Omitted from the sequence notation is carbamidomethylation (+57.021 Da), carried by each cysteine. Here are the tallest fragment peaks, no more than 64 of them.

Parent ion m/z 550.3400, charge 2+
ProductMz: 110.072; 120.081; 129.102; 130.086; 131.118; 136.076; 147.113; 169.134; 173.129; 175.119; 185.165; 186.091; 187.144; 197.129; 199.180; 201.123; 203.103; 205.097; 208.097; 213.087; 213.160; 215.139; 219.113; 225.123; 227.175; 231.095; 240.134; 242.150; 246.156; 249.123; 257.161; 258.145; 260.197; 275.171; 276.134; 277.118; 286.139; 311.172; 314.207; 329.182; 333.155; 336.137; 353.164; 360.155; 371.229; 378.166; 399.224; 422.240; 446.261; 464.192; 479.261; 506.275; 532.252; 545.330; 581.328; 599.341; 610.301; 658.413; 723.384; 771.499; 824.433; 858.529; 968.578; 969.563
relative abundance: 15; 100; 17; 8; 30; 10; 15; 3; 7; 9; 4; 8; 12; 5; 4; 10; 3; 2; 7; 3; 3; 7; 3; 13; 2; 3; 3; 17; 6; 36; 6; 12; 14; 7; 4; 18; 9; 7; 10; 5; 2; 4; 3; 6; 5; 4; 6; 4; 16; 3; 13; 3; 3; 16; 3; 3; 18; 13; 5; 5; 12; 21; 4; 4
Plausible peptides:
1. LQSIIVGELK, 0.99
Modifications: none; Molecular formula: C50H90N12O15; Precursor error: +0.5 ppm; Matched intensity: 33%; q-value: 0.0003; Neutral mass: 1098.665 Da; Order not fixed by the main ion series: L1-Q2, G7-E8
Assignments: 129.10 [y1-H2O] | 130.09 [y1-NH3] | 147.11 [y1] | 225.12 [b2-NH3] | 242.15 [b2] | 260.20 [y2] | 286.14 [int. VGE] | 311.17 [b3-H2O] | 314.21 [int. SII] | 329.18 [b3] | 371.23 [y3-H2O] | 399.22 [int. IVGE] | 446.26 [y4] | 545.33 [y5] | 658.41 [y6] | 771.50 [y7] | 858.53 [y8] | 968.58 [y9-H2O] | 969.56 [y9-NH3]

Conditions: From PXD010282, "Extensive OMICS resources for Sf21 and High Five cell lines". Species in the dataset: Spodoptera frugiperda and Trichoplusia ni. Sample details: strain: Sf21; material: cells; extract: tryptic peptides, high pH reversed-phase prefractionated; method: MaxQuant Andromeda peak list, HCD FTMS. Protease for the digest: trypsin. Processing: isotope clusters collapsed and converted to charge 1; other peaks left as measured.